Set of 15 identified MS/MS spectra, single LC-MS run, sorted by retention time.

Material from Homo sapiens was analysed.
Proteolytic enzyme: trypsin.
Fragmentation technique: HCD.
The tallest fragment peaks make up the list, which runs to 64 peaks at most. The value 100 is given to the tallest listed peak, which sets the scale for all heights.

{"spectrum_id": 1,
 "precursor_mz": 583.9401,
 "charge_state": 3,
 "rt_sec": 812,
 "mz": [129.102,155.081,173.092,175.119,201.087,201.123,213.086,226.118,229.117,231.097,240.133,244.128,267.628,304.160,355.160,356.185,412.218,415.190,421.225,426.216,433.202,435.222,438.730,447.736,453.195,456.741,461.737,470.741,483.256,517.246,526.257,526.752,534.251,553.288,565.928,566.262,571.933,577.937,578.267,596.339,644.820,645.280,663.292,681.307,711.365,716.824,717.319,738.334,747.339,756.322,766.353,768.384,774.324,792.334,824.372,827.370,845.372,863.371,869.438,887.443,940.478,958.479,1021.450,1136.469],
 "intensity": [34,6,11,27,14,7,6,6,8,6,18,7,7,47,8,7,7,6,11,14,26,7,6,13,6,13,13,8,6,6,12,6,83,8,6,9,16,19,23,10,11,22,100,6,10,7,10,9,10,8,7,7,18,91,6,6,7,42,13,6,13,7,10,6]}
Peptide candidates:
1) EKDKIDGTAEETEER (confident)
Molecular formula: C70H116N20O32
Intensity explained: 71%
Bonds covered: 8 of 14
Fragment matches: y1 175.119, y2 304.160, y3 433.202, y4 534.251, y4++ 267.628, y5 663.292, y6 792.334, y7 863.371, y10 1136.469, b8 887.443, b9 958.479, y3-H2O 415.190, y5-H2O 645.280, y6-H2O 774.324, b2-H2O 240.133, b3-H2O 355.160, b4-H2O 483.256, b5-H2O 596.339, b6-H2O 711.365, b6-H2O++ 356.185, b7-H2O 768.384, b8-H2O 869.438, b8-H2O++ 435.222, b9-H2O 940.478, b9-H2O++ 470.741, prec-H2O+++ 577.937, prec-NH3+++ 578.267, int. TA-H2O 155.081, int. TA 173.092, int. AE 201.087, int. ID-CO 201.123, int. ET-H2O 213.086, int. ID 229.117, int. ET 231.097, int. KD 244.128

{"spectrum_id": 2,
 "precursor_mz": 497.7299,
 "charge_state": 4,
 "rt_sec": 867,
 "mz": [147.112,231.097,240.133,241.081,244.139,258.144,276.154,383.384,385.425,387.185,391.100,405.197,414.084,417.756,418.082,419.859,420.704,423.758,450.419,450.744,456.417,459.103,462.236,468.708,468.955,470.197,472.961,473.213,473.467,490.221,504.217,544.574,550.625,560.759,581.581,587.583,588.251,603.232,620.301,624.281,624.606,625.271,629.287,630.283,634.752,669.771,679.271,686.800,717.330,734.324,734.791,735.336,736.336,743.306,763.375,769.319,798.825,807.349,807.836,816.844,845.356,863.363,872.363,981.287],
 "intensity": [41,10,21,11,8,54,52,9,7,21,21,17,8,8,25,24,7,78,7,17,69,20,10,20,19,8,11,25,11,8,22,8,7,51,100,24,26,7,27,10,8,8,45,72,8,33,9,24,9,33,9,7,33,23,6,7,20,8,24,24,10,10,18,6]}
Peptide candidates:
1) VKEC[+57.0215]VDHLSRDEDEEK (confident)
Molecular formula: C80H130N24O33S
Intensity explained: 42%
Bonds covered: 11 of 15
Fragment matches: y1 147.112, y2 276.154, y3 405.197, y8++ 504.217, y9++ 560.759, y10++ 629.287, y10+++ 419.859, y11++ 686.800, y12++ 736.336, y13+++ 544.574, y14+++ 587.583, y15+++ 630.283, y15++++ 472.961, y2-H2O 258.144, y3-H2O 387.185, y13-H2O++ 807.349, y13-NH3++ 807.836, y14-NH3++ 872.363, y15++++ iso1 473.213, y15++++ iso2 473.467

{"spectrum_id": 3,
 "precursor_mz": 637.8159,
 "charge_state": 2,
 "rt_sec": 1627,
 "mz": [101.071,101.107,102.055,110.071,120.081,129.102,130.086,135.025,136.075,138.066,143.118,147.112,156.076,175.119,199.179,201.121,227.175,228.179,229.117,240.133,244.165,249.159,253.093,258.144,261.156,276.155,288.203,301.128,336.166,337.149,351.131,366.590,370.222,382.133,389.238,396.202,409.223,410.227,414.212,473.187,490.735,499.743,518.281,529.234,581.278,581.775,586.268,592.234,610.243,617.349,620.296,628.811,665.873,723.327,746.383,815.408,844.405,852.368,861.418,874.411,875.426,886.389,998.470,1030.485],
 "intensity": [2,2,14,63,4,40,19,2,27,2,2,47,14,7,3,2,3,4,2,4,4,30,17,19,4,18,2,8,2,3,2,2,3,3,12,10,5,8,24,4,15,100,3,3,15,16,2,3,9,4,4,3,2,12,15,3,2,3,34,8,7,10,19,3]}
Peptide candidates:
1) LYHN[+0.9840]EVEIEK (confident)
Molecular formula: C57H87N13O20
Intensity explained: 81%
Bonds covered: 9 of 9
Fragment matches: y1 147.112, y2 276.155, y3 389.238, y4 518.281, y5 617.349, y6 746.383, y7 861.418, y8 998.470, y8++ 499.743, y9++ 581.278, b3 414.212, b4 529.234, b7 886.389, y1-H2O 129.102, y1-NH3 130.086, y2-H2O 258.144, y8-H2O++ 490.735, b3-H2O 396.202, a2 249.159, prec-H2O++ 628.811, int. EV-CO 201.121, int. EV 229.117, int. HN[+0.9840] 253.093, int. YH 301.128, int. HN[+0.9840]E 382.133, int. N[+0.9840]EVE 473.187, imm. K 101.107, imm. E 102.055, imm. H 110.071, imm. Y 136.075, y9++ iso1 581.775

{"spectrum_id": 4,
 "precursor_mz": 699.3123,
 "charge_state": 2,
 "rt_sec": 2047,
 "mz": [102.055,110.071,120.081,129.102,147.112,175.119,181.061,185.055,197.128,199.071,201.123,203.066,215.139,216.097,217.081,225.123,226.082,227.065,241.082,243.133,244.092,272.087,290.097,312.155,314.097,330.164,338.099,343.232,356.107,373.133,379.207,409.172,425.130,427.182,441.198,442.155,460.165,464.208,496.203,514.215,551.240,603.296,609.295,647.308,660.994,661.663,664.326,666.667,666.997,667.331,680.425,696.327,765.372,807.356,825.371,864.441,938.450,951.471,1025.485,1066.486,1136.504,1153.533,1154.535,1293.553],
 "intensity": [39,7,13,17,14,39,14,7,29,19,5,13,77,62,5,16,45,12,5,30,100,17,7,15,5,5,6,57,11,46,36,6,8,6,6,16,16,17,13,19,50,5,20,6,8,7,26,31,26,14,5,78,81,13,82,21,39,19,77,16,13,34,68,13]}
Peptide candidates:
1) NEESLESTEGFR (confident)
Molecular formula: C57H88N16O25
Intensity explained: 52%
Bonds covered: 8 of 11
Fragment matches: y1 175.119, y3 379.207, y5 609.295, y6 696.327, y7 825.371, y8 938.450, y9 1025.485, y10 1154.535, b2 244.092, b3 373.133, b4 460.165, y7-H2O 807.356, b2-H2O 226.082, b2-NH3 227.065, b3-NH3 356.107, b4-H2O 442.155, a2 216.097, int. ES-H2O 199.071, int. SL 201.123, int. ES 217.081, imm. E 102.055, imm. F 120.081
Probably co-isolated: ELSDSVTLSSSDR (2+), giving b2 243.133, b3 330.164, y4 464.208, y5 551.240, y6 664.326, y7 765.372, y8 864.441, y9 951.471, y11 1153.533

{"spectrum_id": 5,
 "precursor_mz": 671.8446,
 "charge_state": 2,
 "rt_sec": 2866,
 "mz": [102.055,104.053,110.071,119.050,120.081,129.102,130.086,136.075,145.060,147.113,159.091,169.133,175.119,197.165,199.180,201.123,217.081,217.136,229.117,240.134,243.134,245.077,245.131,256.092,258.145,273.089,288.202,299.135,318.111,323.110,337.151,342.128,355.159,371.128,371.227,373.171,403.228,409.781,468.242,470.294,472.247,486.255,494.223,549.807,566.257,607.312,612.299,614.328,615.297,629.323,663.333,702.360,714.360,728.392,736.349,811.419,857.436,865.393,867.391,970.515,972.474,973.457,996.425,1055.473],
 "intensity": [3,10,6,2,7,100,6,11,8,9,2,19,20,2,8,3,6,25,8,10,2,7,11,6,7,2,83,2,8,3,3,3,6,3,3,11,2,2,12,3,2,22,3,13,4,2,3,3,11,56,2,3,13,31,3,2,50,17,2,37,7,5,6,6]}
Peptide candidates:
1) DEKLEVPEDIR (confident)
Molecular formula: C57H95N15O22
Intensity explained: 58%
Bonds covered: 10 of 10
Fragment matches: y1 175.119, y2 288.202, y3 403.228, y5 629.323, y6 728.392, y7 857.436, y8 970.515, y9++ 549.807, y10++ 614.328, b2 245.077, b3 373.171, b4 486.255, b5 615.297, b6 714.360, b7 811.419, y5-NH3 612.299, b3-H2O 355.159, b4-H2O 468.242, a2 217.081, prec-NH3++ 663.333, int. EV-CO 201.123, int. EV 229.117, int. EK-H2O 240.134, int. LE 243.134, int. EK 258.145, int. PED 342.128, int. EKL 371.227, int. KLEV 470.294, imm. E 102.055

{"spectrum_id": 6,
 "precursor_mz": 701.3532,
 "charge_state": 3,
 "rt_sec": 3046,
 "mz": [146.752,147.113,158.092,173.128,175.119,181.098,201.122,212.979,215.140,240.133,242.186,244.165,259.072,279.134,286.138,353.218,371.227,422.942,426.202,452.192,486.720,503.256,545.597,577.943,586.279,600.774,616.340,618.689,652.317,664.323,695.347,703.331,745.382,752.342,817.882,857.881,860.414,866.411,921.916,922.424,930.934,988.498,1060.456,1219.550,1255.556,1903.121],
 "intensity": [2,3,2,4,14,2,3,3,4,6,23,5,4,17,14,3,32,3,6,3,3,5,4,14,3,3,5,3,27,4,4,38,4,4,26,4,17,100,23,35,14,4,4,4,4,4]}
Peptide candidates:
1) IKEPPGSEEFKDEIVNDR (confident)
Molecular formula: C91H144N24O33
Intensity explained: 59%
Bonds covered: 9 of 17
Fragment matches: y1 175.119, y4 503.256, y5 616.340, y6 745.382, y7 860.414, y8 988.498, y14++ 817.882, y15++ 866.411, y15+++ 577.943, y16++ 930.934, b2 242.186, b3 371.227, y1-NH3 158.092, y16-NH3++ 922.424, b3-H2O 353.218, prec-H2O+++ 695.347

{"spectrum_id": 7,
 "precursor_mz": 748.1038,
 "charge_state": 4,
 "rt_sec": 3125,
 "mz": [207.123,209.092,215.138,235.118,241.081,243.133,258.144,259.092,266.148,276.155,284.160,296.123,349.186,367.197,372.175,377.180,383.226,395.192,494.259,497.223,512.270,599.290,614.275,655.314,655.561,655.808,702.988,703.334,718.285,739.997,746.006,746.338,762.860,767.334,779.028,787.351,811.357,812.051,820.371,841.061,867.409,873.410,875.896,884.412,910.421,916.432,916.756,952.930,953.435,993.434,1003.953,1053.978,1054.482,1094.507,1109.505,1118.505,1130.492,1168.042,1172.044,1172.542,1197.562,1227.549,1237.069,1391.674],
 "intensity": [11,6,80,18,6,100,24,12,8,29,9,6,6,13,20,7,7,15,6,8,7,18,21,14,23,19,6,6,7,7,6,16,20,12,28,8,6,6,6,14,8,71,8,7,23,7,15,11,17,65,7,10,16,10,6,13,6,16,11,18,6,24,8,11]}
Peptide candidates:
1) IEEPSVVETTHQDSPLPHPESTTSDEK (confident)
Molecular formula: C126H197N33O51
Intensity explained: 79%
Bonds covered: 16 of 26
Fragment matches: y2 276.155, y7 767.334, y9 993.434, y9++ 497.223, y10 1130.492, y11 1227.549, y11++ 614.275, y14++ 762.860, y15++ 820.371, y16++ 884.412, y17++ 952.930, y19++ 1053.978, y19+++ 702.988, y20++ 1118.505, y20+++ 746.006, y21++ 1168.042, y21+++ 779.028, y22+++ 812.051, y23+++ 841.061, y24+++ 873.410, y24++++ 655.314, y25+++ 916.432, b2 243.133, b3 372.175, y2-H2O 258.144, y15-H2O++ 811.357, y16-NH3++ 875.896, y20-H2O++ 1109.505, b22-NH3++ 1197.562, a2 215.138, int. PH-CO 207.123, int. PH 235.118, int. EE-H2O 241.081, int. EE 259.092, int. PSV-H2O 266.148, int. PSV 284.160, int. PSVV 383.226, int. PSVVE 512.270, y24++++ iso1 655.561, y24++++ iso2 655.808, y20+++ iso1 746.338, y17++ iso1 953.435, y19++ iso1 1054.482

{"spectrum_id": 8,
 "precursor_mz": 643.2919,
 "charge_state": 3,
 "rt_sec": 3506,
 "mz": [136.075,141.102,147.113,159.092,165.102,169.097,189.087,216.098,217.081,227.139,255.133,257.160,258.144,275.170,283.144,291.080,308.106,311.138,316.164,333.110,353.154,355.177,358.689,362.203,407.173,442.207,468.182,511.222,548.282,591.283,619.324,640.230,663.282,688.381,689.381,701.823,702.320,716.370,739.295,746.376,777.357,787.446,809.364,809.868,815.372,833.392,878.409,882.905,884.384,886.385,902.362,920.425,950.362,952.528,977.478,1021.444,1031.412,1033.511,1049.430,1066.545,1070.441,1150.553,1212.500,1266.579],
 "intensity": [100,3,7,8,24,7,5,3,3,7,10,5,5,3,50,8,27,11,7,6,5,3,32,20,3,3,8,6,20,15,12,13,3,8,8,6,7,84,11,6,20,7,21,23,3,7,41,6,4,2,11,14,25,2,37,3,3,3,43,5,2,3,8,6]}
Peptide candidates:
1) YFSGAHDGDVYPAWSQK (confident)
Molecular formula: C89H118N22O27
Intensity explained: 61%
Bonds covered: 13 of 16
Fragment matches: y1 147.113, y2 275.170, y3 362.203, y4 548.282, y5 619.324, y6 716.370, y6++ 358.689, y10 1150.553, y12++ 701.823, y15++ 809.364, y16++ 882.905, b2 311.138, b6 663.282, b9 950.362, b10 1049.430, b11 1212.500, y2-H2O 257.160, y2-NH3 258.144, b10-H2O 1031.412, a2 283.144, int. PA-CO 141.102, int. PA 169.097, int. SQ 216.098, int. SGAH 353.154, int. PAW 355.177, int. PAWS 442.207, imm. Y 136.075, imm. W 159.092, y12++ iso1 702.320, y15++ iso1 809.868

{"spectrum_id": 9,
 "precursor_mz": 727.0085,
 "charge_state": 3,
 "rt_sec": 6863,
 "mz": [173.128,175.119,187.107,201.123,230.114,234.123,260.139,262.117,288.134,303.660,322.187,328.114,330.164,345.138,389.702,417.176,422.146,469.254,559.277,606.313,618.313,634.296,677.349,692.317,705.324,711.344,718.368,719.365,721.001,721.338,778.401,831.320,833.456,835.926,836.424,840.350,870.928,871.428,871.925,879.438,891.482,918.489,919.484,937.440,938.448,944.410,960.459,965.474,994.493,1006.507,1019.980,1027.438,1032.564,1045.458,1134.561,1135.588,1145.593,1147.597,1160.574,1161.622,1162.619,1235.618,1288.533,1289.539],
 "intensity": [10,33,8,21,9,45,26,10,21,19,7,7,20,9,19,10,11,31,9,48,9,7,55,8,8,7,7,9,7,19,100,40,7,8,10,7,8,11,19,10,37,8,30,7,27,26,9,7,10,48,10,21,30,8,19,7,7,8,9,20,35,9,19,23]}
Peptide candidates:
1) NFC[+57.0215]SHGGALTQDITAHFFR (confident)
Molecular formula: C96H139N29O28S
Intensity explained: 67%
Bonds covered: 14 of 18
Fragment matches: y1 175.119, y2 322.187, y3 469.254, y4 606.313, y4++ 303.660, y5 677.349, y6 778.401, y6++ 389.702, y7 891.482, y8 1006.507, y9 1134.561, y10 1235.618, y10++ 618.313, y15++ 835.926, y16++ 879.438, b2 262.117, b3 422.146, b8 831.320, b9 944.410, b10 1045.458, b12 1288.533, y9-NH3++ 559.277, y16-NH3++ 870.928, b10-H2O 1027.438, b13-H2O++ 692.317, a2 234.123, prec-H2O+++ 721.001, prec-NH3+++ 721.338, int. TQ 230.114, int. DIT 330.164, int. TQD 345.138, y15++ iso1 836.424, y16-NH3++ iso1 871.428, y16-NH3++ iso2 871.925, b12 iso1 1289.539

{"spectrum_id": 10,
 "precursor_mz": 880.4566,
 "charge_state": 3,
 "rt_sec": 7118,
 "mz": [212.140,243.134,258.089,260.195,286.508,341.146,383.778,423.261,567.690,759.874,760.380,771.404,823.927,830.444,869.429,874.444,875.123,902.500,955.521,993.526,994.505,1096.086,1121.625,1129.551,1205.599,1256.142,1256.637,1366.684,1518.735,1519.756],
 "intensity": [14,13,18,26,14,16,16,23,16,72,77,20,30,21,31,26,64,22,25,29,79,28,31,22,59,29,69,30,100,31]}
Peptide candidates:
1) KTGYTLESLKPC[+57.0215]LMDLHQTYLK (probable)
Molecular formula: C118H191N29O35S2
Intensity explained: 73%
Bonds covered: 8 of 21
Fragment matches: y2 260.195, y3 423.261, y7 902.500, y12 1518.735, y12++ 759.874, y13++ 823.927, y20++ 1205.599, y21++ 1256.142, b9 993.526, b10 1121.625, b15++ 869.429, b17++ 994.505, y6-H2O 771.404, b2-H2O 212.140, prec-H2O+++ 874.444, int. LE 243.134, int. PC[+57.0215] 258.089, y12++ iso1 760.380, y21++ iso1 1256.637

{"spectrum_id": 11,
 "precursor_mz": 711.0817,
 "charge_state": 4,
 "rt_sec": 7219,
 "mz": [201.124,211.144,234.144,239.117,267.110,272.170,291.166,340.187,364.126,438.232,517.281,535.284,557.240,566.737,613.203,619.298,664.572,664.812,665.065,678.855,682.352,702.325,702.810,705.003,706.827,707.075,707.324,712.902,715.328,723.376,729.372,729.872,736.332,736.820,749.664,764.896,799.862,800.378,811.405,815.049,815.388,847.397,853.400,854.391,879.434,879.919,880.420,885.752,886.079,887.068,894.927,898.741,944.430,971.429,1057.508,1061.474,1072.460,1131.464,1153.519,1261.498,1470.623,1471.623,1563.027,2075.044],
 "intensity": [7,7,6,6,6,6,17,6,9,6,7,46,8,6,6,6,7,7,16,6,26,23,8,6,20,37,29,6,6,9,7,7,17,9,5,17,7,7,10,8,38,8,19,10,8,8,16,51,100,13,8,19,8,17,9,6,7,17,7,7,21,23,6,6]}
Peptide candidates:
1) WPDLQSHHELKPLEC[+57.0215]C[+57.0215]EFPFGSK (confident)
Molecular formula: C128H185N33O37S2
Intensity explained: 55%
Bonds covered: 13 of 22
Fragment matches: y2 234.144, y3 291.166, y4 438.232, y5 535.284, y6 682.352, y7 811.405, y8 971.429, y9 1131.464, y12 1470.623, y13++ 799.862, y20+++ 815.049, y21+++ 853.400, y22+++ 885.752, y5-H2O 517.281, y14-H2O++ 847.397, b9-NH3++ 557.240, prec-NH3++++ 706.827, int. PLE 340.187, prec-NH3++++ iso1 707.075, prec-NH3++++ iso2 707.324, y22+++ iso1 886.079, y12 iso1 1471.623

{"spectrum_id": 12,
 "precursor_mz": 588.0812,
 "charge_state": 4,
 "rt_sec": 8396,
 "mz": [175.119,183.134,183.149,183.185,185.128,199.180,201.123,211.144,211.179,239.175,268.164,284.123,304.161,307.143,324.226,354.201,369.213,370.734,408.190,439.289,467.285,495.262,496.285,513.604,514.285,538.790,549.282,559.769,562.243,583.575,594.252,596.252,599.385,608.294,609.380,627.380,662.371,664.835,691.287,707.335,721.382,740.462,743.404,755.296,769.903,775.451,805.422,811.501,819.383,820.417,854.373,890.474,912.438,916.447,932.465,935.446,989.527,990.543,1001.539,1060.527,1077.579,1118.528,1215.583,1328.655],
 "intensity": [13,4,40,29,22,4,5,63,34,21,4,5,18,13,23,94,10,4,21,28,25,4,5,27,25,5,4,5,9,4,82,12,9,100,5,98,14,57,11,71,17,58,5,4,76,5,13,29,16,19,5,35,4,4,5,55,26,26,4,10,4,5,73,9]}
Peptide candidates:
1) KGVAASLLAPLLPEGIKEEEER (confident)
Molecular formula: C104H177N27O34
Intensity explained: 54%
Bonds covered: 13 of 21
Fragment matches: y1 175.119, y2 304.161, y4 562.243, y5 691.287, y6 819.383, y7 932.465, y9 1118.528, y9++ 559.769, y10 1215.583, y10++ 608.294, y11 1328.655, y11++ 664.835, y12++ 721.382, y13++ 769.903, y13+++ 513.604, y14++ 805.422, b7 627.380, b8 740.462, b8++ 370.734, b9 811.501, b3-NH3 268.164, b6-H2O 496.285, a7 599.385, prec-H2O++++ 583.575, int. PL-CO 183.149, int. LA 185.128, int. SL 201.123, int. PL 211.144, int. PEG 284.123, int. PLL 324.226

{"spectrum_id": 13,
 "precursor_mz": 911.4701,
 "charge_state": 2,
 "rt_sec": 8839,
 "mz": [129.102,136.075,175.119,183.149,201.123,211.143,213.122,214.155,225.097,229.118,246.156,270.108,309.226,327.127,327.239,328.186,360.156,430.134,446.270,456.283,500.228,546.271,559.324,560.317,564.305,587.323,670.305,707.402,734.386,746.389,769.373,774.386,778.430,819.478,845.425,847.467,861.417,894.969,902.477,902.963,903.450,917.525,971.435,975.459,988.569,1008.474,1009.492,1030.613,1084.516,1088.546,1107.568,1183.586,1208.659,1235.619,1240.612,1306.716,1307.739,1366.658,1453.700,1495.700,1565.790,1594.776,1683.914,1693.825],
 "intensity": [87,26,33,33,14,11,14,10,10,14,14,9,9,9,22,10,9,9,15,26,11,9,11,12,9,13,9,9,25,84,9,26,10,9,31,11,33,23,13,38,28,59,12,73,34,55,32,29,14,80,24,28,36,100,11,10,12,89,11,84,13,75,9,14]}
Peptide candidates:
1) KVVEMFLNDWNSIAR (confident)
Molecular formula: C82H128N22O23S
Intensity explained: 55%
Bonds covered: 13 of 14
Fragment matches: y1 175.119, y2 246.156, y4 446.270, y5 560.317, y6 746.389, y7 861.417, y8 975.459, y9 1088.546, y10 1235.619, y11 1366.658, y12 1495.700, y13 1594.776, y14 1693.825, b3 327.239, b4 456.283, b5 587.323, b6 734.386, b7 847.467, b2-NH3 211.143, b3-H2O 309.226, a5 559.324, a7 819.478, prec-H2O++ 902.477, prec-NH3++ 902.963, int. SI 201.123, int. VE 229.118, int. VVE 328.186, int. VEM 360.156

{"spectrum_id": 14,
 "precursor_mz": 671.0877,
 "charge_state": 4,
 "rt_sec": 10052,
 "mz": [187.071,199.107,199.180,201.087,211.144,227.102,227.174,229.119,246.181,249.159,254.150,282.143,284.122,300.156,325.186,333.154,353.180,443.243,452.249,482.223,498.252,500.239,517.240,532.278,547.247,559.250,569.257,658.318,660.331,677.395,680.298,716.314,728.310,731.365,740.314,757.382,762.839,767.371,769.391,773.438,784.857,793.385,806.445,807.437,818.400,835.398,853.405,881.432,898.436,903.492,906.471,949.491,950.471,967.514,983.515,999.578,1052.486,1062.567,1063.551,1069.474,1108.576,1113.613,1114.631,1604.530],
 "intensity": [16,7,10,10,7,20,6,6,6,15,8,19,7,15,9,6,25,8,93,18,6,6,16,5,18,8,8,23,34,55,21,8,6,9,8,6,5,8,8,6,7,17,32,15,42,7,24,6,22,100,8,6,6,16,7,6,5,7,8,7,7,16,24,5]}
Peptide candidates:
1) EGLAESEPMIC[+57.0215]HTLPLPEGFQVVK (probable)
Molecular formula: C119H189N29O37S2
Intensity explained: 55%
Bonds covered: 10 of 23
Fragment matches: y2 246.181, y6 677.395, y7 806.445, y8 903.492, y8++ 452.249, y10 1113.613, y17++ 983.515, b2 187.071, b3 300.156, b5 500.239, b7 716.314, b13++ 728.310, b14++ 784.857, y8-H2O++ 443.243, b3-H2O 282.143, b4-H2O 353.180, b5-H2O 482.223, b6-H2O 569.257, int. EP-CO 199.107, int. AE 201.087, int. LP 211.144, int. EP 227.102, int. PEG 284.122, int. GFQ 333.154, int. PEGFQ 559.250, int. PEGFQV 658.318

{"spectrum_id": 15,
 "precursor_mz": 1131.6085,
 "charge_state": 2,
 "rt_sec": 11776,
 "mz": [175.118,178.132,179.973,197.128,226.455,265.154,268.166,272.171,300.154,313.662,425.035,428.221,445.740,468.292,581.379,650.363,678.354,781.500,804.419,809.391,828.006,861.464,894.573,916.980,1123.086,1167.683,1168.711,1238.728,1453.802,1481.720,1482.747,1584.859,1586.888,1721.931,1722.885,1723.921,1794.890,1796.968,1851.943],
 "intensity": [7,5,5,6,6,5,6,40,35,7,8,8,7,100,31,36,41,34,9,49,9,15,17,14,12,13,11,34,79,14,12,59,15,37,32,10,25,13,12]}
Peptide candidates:
1) LGEIQHMSQAC[+57.0215]LLSLLPVPR (confident)
Molecular formula: C99H168N28O28S2
Intensity explained: 79%
Bonds covered: 12 of 19
Fragment matches: y1 175.118, y2 272.171, y4 468.292, y5 581.379, y7 781.500, y8 894.573, y10 1167.683, y11 1238.728, y13 1453.802, y14 1584.859, y15 1721.931, y15++ 861.464, b3 300.154, b6 678.354, b7 809.391, b13 1481.720, b16 1794.890, y16-NH3++ 916.980, a6 650.363, prec-NH3++ 1123.086, int. PV 197.128